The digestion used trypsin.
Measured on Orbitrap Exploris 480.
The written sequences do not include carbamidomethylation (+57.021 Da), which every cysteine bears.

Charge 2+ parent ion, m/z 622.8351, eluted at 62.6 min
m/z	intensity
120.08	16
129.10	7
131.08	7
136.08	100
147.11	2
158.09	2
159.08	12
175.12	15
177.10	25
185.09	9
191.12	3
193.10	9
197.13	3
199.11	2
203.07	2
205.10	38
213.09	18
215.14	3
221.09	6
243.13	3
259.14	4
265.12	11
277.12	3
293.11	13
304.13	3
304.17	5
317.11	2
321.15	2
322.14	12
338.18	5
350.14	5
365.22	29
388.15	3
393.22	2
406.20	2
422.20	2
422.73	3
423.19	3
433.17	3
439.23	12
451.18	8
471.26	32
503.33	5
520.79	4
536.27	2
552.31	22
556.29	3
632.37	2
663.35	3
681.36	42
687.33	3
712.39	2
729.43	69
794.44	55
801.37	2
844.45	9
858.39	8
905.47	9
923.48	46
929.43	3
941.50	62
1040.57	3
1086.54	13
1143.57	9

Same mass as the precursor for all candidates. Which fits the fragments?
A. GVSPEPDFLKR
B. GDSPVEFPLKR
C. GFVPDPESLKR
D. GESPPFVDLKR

C. Totals of matched b and y ions: 1 for A, 1 for B, 13 for C and 1 for D.

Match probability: 0.99
Ion assignments: [(120.08, "Imm-F"), (158.09, "y1-NH3"), (175.12, "y1"), (177.10, "a2"), (185.09, "int. PD-CO"), (197.13, "int. VP"), (205.10, "b2"), (213.09, "int. PD"), (304.17, "b3"), (365.22, "y6²⁺"), (422.73, "y7²⁺"), (471.26, "y8²⁺"), (503.33, "y4"), (520.79, "y9²⁺"), (632.37, "y5"), (712.39, "y6-NH3"), (729.43, "y6"), (844.45, "y7"), (941.50, "y8"), (1040.57, "y9")]